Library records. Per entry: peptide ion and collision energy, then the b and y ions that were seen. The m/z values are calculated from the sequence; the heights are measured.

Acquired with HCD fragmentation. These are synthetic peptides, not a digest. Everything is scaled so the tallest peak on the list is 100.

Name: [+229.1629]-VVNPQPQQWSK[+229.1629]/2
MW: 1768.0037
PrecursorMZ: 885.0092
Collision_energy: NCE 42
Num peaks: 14
329.239 100 b1
376.276 27 y1
428.307 49 b2
463.308 35 y2
542.350 60 b3
639.403 9 b4
649.387 26 y3
767.461 15 b5
777.446 12 y4
905.504 5 y5
992.573 2 b7
1002.557 35 y6
1227.668 5 y8
1341.711 1 y9

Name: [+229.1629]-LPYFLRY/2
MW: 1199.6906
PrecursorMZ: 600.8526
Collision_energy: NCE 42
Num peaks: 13
182.081 4 y1
338.182 10 y2
343.254 100 b1
429.729 1 y6++
440.307 9 b2
451.266 5 y3
510.316 4 b6++
598.335 11 y4
603.370 64 b3
750.439 39 b4
761.398 8 y5
858.451 66 y6
863.523 7 b5

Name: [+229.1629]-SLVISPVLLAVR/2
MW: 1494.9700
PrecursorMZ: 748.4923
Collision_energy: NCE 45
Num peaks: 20
175.119 86 y1
274.187 11 y2
317.202 100 b1
345.224 13 y3
430.286 94 b2
458.309 9 y4
529.355 74 b3
571.393 6 y5
642.439 31 b4
670.461 1 y6
729.471 36 b5
767.514 12 y7
826.524 1 b6
854.546 11 y8
925.592 16 b7
967.630 11 y9
1038.676 4 b8
1066.698 7 y10
1179.782 4 y11
1321.866 1 b11

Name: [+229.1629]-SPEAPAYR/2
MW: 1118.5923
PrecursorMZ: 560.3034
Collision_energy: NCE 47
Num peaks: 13
175.119 100 y1
317.202 63 b1
338.182 9 y2
409.219 3 y3
414.255 2 b2
506.272 24 y4
543.298 61 b3
577.309 43 y5
614.335 55 b4
706.352 4 y6
711.387 6 b5
782.425 7 b6
803.405 14 y7

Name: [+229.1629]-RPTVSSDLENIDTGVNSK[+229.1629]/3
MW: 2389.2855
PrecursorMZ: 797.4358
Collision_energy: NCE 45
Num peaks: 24
342.224 2 b4++
376.276 30 y1
385.740 4 b5++
386.271 16 b1
429.256 5 b6++
463.308 22 y2
486.769 100 b7++
543.311 9 b8++
577.351 23 y3
584.372 2 b3
607.833 11 b9++
664.854 7 b10++
676.419 4 y4
721.396 3 b11++
733.441 9 y5
770.472 2 b5
834.488 4 y6
857.504 4 b6
949.515 5 y7
954.492 2 y16++
972.531 32 b7
1085.615 2 b8
1214.658 5 b9
1328.701 4 b10

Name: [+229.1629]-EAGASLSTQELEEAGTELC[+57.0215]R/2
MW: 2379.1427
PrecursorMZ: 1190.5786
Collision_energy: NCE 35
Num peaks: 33
175.119 46 y1
335.150 15 y2
359.213 100 b1
430.250 52 b2
448.234 37 y3
487.271 55 b3
558.308 70 b4
577.276 13 y4
645.341 79 b5
678.324 7 y5
735.345 25 y6
758.425 47 b6
806.383 59 y7
845.457 44 b7
935.425 49 y8
946.504 20 b8
1064.468 23 y9
1074.563 25 b9
1177.552 40 y10
1203.605 42 b10
1306.594 20 y11
1316.690 18 b11
1434.653 20 y12
1445.732 19 b12
1535.701 22 y13
1574.775 17 b13
1622.733 42 y14
1645.812 6 b14
1735.817 14 y15
1822.849 18 y16
1893.886 5 y17
1932.924 4 b17
1950.907 16 y18

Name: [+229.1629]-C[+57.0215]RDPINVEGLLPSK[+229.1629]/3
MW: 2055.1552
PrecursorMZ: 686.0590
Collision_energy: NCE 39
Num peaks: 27
273.655 2 b2++
280.684 20 y3++
331.168 21 b3++
337.226 1 y4++
376.276 24 y1
379.694 1 b4++
390.201 1 b1
436.237 4 b5++
463.308 23 y2
493.258 30 b6++
542.792 9 b7++
546.302 2 b2
560.361 100 y3
607.313 23 b8++
635.824 57 b9++
661.329 9 b3
673.445 14 y4
692.366 21 b10++
748.908 6 b11++
786.529 2 y5
843.550 5 y6
871.466 1 b5
972.593 2 y7
985.509 4 b6
1213.620 2 b8
1270.641 4 b9
1383.725 2 b10

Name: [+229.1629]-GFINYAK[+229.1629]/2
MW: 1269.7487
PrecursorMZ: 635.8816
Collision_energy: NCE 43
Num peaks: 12
287.192 84 b1
376.276 47 y1
434.260 100 b2
447.313 34 y2
547.344 29 b3
610.376 18 y3
661.387 49 b4
724.419 16 y4
824.450 13 b5
837.503 5 y5
895.488 6 b6
984.572 2 y6

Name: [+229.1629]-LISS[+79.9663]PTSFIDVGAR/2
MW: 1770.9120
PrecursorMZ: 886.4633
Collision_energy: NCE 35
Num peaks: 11
175.119 29 y1
303.178 10 y3
343.254 72 b1
402.246 100 y4
456.338 40 b2
517.273 8 y5
543.370 15 b3
777.425 7 y7
864.457 10 y8
1062.558 58 y10
1370.681 5 b10